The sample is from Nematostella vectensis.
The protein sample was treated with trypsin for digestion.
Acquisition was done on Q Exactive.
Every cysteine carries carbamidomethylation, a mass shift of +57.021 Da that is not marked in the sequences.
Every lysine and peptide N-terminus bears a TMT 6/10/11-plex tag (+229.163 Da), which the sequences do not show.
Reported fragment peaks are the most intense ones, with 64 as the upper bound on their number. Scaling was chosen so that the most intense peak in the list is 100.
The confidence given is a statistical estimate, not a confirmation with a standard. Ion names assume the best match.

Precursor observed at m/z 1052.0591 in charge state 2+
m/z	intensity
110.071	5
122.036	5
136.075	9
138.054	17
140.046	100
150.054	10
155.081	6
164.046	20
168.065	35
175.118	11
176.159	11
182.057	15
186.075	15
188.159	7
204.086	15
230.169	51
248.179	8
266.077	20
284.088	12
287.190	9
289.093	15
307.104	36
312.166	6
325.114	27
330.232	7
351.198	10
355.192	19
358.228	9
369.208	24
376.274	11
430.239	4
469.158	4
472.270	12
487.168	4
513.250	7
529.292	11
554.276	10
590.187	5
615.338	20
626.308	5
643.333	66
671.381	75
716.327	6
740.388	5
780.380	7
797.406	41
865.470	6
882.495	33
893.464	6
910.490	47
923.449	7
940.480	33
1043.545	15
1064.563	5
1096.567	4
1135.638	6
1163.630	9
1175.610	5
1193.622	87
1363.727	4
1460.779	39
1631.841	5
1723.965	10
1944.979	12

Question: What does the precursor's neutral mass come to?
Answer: The value is 2102.104 Da, the product of (m/z − 1.00728) and 2.

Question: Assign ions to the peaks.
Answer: 175.118 = y1, 430.239 = y4, 671.381 = y7, 940.480 = y10, 1096.567 = y12, 1193.622 = y13, 1363.727 = y15, 1460.779 = y16, 1631.841 = y18, 287.190 = b1, 358.228 = b2, 472.270 = b3, 529.292 = b4, 643.333 = b5, 740.388 = b6, 797.406 = b7, 910.490 = b8, 1064.563 = b10, 1163.630 = b11, 312.166 = y3-NH3, 923.449 = y10-NH3, 1175.610 = y13-H2O, 626.308 = b5-NH3, 780.380 = b7-NH3, 893.464 = b8-NH3, 330.232 = a2, 615.338 = a5, 882.495 = a8, 1135.638 = a11, 1043.545 = parent-NH3²⁺, 155.081 = int(PG), 369.208 = int(LTGP), 230.169 = whole tag

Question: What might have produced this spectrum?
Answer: GANGNPGIPGVPGDAGLTGPR
P(correct): 99%

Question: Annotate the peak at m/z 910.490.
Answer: Identity of m/z 910.490: b8 - the first 8 residues (GANGNPGI), charge 1+.

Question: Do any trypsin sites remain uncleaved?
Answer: Count: 0.